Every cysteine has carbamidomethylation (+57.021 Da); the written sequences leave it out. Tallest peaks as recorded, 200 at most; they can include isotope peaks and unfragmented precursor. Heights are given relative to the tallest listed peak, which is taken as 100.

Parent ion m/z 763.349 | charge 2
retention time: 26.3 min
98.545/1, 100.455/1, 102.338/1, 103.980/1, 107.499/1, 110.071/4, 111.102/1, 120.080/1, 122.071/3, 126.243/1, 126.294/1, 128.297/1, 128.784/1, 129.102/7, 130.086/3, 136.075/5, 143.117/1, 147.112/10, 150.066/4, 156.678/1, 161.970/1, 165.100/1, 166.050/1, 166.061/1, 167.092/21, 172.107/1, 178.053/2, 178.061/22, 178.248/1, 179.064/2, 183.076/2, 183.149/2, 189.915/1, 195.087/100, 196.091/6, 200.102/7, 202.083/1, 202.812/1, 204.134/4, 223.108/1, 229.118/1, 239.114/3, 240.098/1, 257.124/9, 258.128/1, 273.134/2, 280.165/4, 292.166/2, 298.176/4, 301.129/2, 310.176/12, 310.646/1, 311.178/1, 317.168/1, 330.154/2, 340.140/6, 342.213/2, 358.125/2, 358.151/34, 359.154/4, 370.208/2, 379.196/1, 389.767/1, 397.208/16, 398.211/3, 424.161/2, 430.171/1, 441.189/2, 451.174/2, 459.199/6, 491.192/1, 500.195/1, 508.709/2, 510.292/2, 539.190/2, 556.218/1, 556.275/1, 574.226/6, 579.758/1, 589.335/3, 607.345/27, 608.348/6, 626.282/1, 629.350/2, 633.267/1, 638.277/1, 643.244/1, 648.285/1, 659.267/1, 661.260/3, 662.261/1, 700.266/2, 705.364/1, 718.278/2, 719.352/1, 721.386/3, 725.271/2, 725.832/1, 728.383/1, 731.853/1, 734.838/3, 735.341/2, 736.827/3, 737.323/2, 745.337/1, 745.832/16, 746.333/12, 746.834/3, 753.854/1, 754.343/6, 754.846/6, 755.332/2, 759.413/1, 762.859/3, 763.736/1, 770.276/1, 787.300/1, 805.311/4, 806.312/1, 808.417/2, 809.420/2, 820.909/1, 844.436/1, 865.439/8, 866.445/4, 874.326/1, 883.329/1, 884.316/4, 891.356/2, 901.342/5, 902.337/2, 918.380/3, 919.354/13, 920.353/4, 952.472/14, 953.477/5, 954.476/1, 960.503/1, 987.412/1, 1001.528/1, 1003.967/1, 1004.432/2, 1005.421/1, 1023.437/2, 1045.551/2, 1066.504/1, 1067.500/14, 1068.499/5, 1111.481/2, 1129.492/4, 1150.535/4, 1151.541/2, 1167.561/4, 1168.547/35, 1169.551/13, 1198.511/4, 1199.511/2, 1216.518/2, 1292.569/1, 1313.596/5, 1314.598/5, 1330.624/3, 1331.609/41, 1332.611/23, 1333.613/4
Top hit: GHYTN[+0.9840]SGSNPLSYK [0.99]
PTMs: deamidation on N5
Elemental formula: C66H96N18O24
Monoisotopic mass: 1524.6845 Da
Matched intensity: 75%
Bonds covered: 13 of 13
Order not fixed by the main ion series: none
Annotated peaks: 110.071: imm(H), 129.102: y1-H2O, 130.086: y1-NH3, 136.075: imm(Y), 147.112: y1, 167.092: a2, 195.087: b2, 196.091: b2 M+1, 202.083: internal SN, 273.134: internal HY-CO, 280.165: internal PLS-H2O, 292.166: y2-H2O, 298.176: internal PLS, 301.129: internal HY, 310.176: y2, 311.178: y2 M+1, 330.154: a3, 340.140: b3-H2O, 358.151: b3, 359.154: b3 M+1, 379.196: y3-H2O, 397.208: y3, 398.211: y3 M+1, 441.189: b4-H2O, 451.174: b9-H2O++, 459.199: b4, 500.195: b10-NH3++, 508.709: b10++, 510.292: y4, 556.218: b5-H2O, 574.226: b5, 589.335: y5-H2O, 607.345: y5, 608.348: y5 M+1, 643.244: b6-H2O, 661.260: b6, 662.261: b6 M+1, 700.266: b7-H2O, 718.278: b7, 721.386: y6, 725.832: y13-H2O++, 734.838: y13++, 735.341: y13++ M+1, 754.343: p-H2O++, 754.846: p-H2O++ M+1, 787.300: b8-H2O, 805.311: b8, 806.312: b8 M+1, 808.417: y7, 809.420: y7 M+1, 865.439: y8, 866.445: y8 M+1, 891.356: a9, 901.342: b9-H2O, 919.354: b9, 920.353: b9 M+1, 952.472: y9, 953.477: y9 M+1, 954.476: y9 M+2, 1067.500: y10, 1068.499: y10 M+1, 1111.481: b11-H2O, 1129.492: b11, 1150.535: y11-H2O, 1151.541: y11-H2O M+1, 1168.547: y11, 1169.551: y11 M+1, 1198.511: b12-H2O, 1199.511: b12-H2O M+1, 1216.518: b12, 1313.596: y12-H2O, 1314.598: y12-H2O M+1, 1331.609: y12, 1332.611: y12 M+1, 1333.613: y12 M+2

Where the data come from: Source species: Prevotella intermedia ATCC 25611 = DSM 20706. Experimental condition: strain: ATCC 25611. The digesting enzyme was trypsin. Spectrometer: Orbitrap Fusion Lumos.